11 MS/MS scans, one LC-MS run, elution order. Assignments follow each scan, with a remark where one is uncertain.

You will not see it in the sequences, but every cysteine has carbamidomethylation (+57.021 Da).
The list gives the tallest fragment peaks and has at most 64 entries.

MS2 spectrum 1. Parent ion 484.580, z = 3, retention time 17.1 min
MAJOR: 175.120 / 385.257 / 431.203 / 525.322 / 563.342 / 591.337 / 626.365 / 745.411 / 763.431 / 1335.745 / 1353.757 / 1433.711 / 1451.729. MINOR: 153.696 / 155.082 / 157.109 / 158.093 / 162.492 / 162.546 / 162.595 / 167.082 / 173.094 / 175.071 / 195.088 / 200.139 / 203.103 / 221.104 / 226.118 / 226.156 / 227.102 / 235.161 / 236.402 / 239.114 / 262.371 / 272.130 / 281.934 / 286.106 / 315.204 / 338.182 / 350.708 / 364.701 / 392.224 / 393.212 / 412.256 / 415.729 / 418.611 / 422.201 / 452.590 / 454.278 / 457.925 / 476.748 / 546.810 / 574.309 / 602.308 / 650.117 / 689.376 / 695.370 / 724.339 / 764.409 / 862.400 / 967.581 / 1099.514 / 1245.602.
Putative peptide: RPSLHHTAS(ph)PIR
P(correct): 0.98
Runners-up: nothing close
Assignments: y(1)-H2O at 157.109 | y(1)-NH3 at 158.093 | y(1) at 175.120 | int(SLH) at 338.182 | b(6)(2+) at 364.701 | y(3) at 385.257 | y(7)-H2O(2+) at 422.201 | y(7)(2+) at 431.203 | b(4) at 454.278 | a(5) at 563.342 | b(5)-NH3 at 574.309 | b(5) at 591.337 | y(6)-H3PO4 at 626.365 | y(6) at 724.339 | parent at 1451.729

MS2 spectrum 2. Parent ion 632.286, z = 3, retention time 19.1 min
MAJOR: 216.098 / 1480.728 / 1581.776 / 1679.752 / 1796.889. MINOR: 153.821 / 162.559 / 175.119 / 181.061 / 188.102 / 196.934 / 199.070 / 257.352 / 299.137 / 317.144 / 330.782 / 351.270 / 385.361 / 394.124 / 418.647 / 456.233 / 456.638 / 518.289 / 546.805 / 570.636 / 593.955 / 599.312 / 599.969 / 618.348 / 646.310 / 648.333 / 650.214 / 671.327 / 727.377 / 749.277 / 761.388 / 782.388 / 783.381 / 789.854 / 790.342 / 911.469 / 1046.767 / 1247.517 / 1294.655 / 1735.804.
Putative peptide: SQTWSRAS(ph)PSSSSYKR
P(correct): 0.75
Runners-up: SQTWS(ph)RASPSSSSYKR [0.15]
The peaks do not settle the modification site.
Assignments (first sequence): y(1) at 175.119 | a(2) at 188.102 | b(2)-NH3 at 199.070 | b(2) at 216.098 | b(3)-H2O at 299.137 | b(3) at 317.144 | y(8)(2+) at 456.233 | y(6) at 727.377 | y(13)(2+) at 789.854 | y(8) at 911.469 | y(12)-H3PO4 at 1294.655 | y(13)-H3PO4 at 1480.728 | y(14)-H3PO4 at 1581.776 | y(14) at 1679.752

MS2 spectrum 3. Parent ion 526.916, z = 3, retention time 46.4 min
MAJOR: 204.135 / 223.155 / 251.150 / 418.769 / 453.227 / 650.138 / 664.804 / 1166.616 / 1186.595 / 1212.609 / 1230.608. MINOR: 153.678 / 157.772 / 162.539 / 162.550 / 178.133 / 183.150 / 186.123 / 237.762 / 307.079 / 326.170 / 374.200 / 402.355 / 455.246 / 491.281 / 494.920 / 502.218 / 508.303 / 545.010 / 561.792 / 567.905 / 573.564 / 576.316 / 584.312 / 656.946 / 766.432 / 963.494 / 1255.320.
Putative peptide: HLPIDLRTS(ph)M(ox)DGK
P(correct): 0.60
Runners-up: HLPIDLRT(ph)SM(ox)DGK [0.30]
The peaks do not settle the modification site.
Assignments (first sequence): y(2)-H2O at 186.123 | y(2) at 204.135 | a(2) at 223.155 | b(2) at 251.150 | int(PID) at 326.170 | y(8)-H3PO4(2+) at 453.227 | y(8)(2+) at 502.218 | b(5) at 576.316 | y(11)(2+) at 664.804 | y(11)-H3PO4 at 1230.608

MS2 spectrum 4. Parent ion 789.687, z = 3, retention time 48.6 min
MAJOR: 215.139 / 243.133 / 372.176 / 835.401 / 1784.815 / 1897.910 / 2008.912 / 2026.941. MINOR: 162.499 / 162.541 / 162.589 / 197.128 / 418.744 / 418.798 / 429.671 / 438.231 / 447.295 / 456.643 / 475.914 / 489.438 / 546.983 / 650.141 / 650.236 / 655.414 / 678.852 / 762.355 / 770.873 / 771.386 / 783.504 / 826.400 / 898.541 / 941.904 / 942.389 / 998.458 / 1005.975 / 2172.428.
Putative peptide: LEEIDES(ph)DDDLDDKPSPVKK
P(correct): 0.90
Runners-up: nothing close
Assignments: int(PV) at 197.128 | a(2) at 215.139 | b(2) at 243.133 | b(3) at 372.176 | y(6) at 655.414 | y(12)(2+) at 678.852 | y(14)-H3PO4(2+) at 770.873 | y(7) at 783.504 | y(15)-H3PO4(2+) at 835.401 | y(8) at 898.541 | y(16)(2+) at 941.904 | y(17)(2+) at 998.458 | y(16)-H3PO4 at 1784.815 | y(17)-H3PO4 at 1897.910 | y(18)-H3PO4 at 2026.941

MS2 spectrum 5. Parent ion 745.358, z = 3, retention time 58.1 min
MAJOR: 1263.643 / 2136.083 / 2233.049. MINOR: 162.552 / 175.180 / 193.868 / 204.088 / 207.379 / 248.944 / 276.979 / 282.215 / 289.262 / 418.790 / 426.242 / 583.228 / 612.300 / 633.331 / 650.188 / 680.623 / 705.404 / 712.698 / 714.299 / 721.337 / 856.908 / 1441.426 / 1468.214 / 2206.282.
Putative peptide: REDSPEPLSPVSHPIS(ph)PPGR
P(correct): 0.55
Runners-up: nothing close
Assignments: y(4) at 426.242 | y(11)(2+) at 612.300 | y(7)-H3PO4 at 705.404 | parent-H3PO4(3+) at 712.698 | b(6) at 714.299

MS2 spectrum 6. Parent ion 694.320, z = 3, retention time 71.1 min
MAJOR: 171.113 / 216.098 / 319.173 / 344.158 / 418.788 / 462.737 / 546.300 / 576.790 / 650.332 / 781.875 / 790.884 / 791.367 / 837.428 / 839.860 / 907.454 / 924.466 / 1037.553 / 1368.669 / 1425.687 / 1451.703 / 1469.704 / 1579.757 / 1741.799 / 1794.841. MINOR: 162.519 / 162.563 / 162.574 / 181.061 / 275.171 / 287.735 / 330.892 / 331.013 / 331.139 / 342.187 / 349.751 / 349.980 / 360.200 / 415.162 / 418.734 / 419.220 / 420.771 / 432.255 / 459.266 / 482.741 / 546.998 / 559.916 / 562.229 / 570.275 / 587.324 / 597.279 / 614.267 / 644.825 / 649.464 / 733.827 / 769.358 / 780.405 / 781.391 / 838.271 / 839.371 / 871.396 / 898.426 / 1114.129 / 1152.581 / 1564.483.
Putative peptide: AVSQQTS(ph)FDLSGPHNLSGR
P(correct): 0.90
Runners-up: AVS(ph)QQTSFDLSGPHNLSGR [0.05]
The peaks do not settle the modification site.
Assignments (first sequence): b(2) at 171.113 | int(SQ) at 216.098 | y(3) at 319.173 | y(6)(2+) at 342.187 | int(SQQ) at 344.158 | y(8)(2+) at 419.220 | y(4) at 432.255 | y(9)(2+) at 462.737 | y(5) at 546.300 | y(11)(2+) at 576.790 | y(12)(2+) at 650.332 | y(13)(2+) at 733.827 | y(7) at 780.405 | y(8) at 837.428 | y(15)-H2O(2+) at 839.371 | y(15)-NH3(2+) at 839.860 | y(9)-NH3 at 907.454 | y(9) at 924.466 | y(10) at 1037.553 | y(11) at 1152.581 | y(13)-H3PO4 at 1368.669 | y(14)-H3PO4 at 1469.704

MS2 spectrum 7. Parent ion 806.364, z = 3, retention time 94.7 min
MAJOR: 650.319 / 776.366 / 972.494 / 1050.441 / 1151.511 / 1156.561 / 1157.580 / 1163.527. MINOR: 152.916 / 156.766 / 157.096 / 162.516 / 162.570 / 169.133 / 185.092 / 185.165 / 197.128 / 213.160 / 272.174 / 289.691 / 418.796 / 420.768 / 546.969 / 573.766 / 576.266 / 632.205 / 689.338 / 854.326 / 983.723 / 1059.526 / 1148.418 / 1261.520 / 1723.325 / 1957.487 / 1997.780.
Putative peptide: S(ph)IEDLHGDSNLPSPVSGCSIPR
P(correct): 0.75
Runners-up: SIEDLHGDS(ph)NLPSPVSGCSIPR [0.15]
The peaks do not settle the modification site.
Assignments (first sequence): int(PS-CO) at 157.096 | int(PV-CO) at 169.133 | int(PS) at 185.092 | int(PV) at 197.128 | y(2) at 272.174 | y(6) at 689.338 | y(7) at 776.366 | y(9) at 972.494 | b(10)-H3PO4 at 1050.441 | y(10) at 1059.526 | b(10) at 1148.418 | y(11) at 1156.561 | b(11)-H3PO4 at 1163.527 | b(11) at 1261.520

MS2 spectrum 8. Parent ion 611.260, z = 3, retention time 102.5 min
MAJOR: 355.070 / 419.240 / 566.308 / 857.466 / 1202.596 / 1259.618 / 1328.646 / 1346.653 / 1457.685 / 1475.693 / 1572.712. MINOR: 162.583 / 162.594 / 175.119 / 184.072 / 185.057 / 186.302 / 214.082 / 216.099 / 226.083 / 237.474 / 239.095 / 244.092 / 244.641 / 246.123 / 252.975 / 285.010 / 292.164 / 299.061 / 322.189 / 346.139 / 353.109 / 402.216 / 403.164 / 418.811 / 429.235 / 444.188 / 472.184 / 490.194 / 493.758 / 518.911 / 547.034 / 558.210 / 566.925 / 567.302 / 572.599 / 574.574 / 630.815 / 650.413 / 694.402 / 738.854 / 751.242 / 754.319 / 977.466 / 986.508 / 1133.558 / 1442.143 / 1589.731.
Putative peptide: GSNESGS(ph)FEYKFPFR
P(correct): 0.80
Runners-up: GSNES(ph)GSFEYKFPFR [0.15]
The peaks do not settle the modification site.
Assignments (first sequence): y(1) at 175.119 | int(NE-CO) at 216.099 | int(NE-H2O) at 226.083 | int(NE) at 244.092 | int(YK) at 292.164 | y(2) at 322.189 | y(3)-NH3 at 402.216 | y(3) at 419.240 | y(6)(2+) at 429.235 | y(7)(2+) at 493.758 | y(4) at 566.308 | y(5) at 694.402 | y(6) at 857.466 | y(7) at 986.508 | y(9)-H3PO4 at 1202.596 | y(10)-H3PO4 at 1259.618 | y(11)-H3PO4 at 1346.653 | y(12)-H3PO4 at 1475.693 | y(13)-H3PO4 at 1589.731

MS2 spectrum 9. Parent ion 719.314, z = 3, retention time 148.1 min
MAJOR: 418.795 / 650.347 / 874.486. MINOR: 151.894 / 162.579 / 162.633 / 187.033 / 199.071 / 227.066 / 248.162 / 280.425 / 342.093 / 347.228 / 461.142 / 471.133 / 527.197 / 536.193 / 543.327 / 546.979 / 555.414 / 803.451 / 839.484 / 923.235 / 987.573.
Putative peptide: (ac)-S(ph)DDEQQDQTIAEDLVVTK
P(correct): 0.90
Runners-up: nothing close
Assignments: b(2)-H3PO4 at 227.066 | y(2) at 248.162 | b(3)-H3PO4 at 342.093 | y(3) at 347.228 | b(4)-H3PO4 at 471.133 | y(7) at 803.451 | y(8) at 874.486 | b(7)-NH3 at 923.235 | y(9) at 987.573

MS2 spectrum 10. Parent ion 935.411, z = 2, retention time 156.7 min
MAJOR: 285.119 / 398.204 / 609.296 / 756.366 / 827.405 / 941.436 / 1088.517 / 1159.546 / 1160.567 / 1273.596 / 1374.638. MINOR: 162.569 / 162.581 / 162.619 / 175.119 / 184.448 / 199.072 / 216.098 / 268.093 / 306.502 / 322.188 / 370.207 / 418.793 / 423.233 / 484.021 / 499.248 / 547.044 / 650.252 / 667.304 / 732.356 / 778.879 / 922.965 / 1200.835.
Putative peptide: SQS(ph)LTNAFNAFGETFR
P(correct): 0.98
Runners-up: nothing close
Assignments: y(1) at 175.119 | b(2)-NH3 at 199.072 | b(2) at 216.098 | b(3)-H3PO4 at 285.119 | y(2) at 322.188 | b(4)-H3PO4 at 398.204 | y(3) at 423.233 | b(5)-H3PO4 at 499.248 | y(5) at 609.296 | y(6) at 756.366 | y(14)-H3PO4(2+) at 778.879 | y(7) at 827.405 | y(8) at 941.436 | y(9) at 1088.517 | y(10) at 1159.546 | y(11) at 1273.596 | y(12) at 1374.638

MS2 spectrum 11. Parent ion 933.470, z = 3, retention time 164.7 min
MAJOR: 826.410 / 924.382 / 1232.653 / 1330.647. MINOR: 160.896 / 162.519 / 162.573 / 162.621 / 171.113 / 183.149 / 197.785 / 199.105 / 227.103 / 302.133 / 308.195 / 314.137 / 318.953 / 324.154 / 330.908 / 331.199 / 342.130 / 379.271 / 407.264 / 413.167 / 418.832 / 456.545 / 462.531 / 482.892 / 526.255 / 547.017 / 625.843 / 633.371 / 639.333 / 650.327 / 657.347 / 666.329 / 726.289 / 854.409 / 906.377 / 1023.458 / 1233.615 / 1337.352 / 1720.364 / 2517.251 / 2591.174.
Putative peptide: ETEALLQSIGISPEPPLVPTPMS(ph)PSK
P(correct): 0.90
Runners-up: nothing close
Assignments: int(IG) at 171.113 | int(PE) at 227.103 | int(TEA) at 302.133 | int(PPL) at 308.195 | int(SPE) at 314.137 | int(PEP) at 324.154 | y(3) at 331.199 | b(3)-H2O at 342.130 | int(PPLV) at 407.264 | b(4)-H2O at 413.167 | b(5)-H2O at 526.255 | b(6)-H2O at 639.333 | b(6) at 657.347 | y(6) at 726.289 | y(8)-H3PO4 at 826.410 | b(8)-H2O at 854.409 | y(8)-H2O at 906.377 | y(8) at 924.382 | y(9) at 1023.458 | y(12)-H3PO4 at 1232.653 | y(11) at 1233.615 | y(12) at 1330.647

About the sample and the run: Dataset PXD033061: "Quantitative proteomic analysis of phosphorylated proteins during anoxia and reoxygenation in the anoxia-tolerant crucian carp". The sample originates from Carassius carassius. Sample conditions: material: brain; extract: phosphopeptides (TiO2 enrichment). Digestion of the proteins employed trypsin. Run on Q Exactive.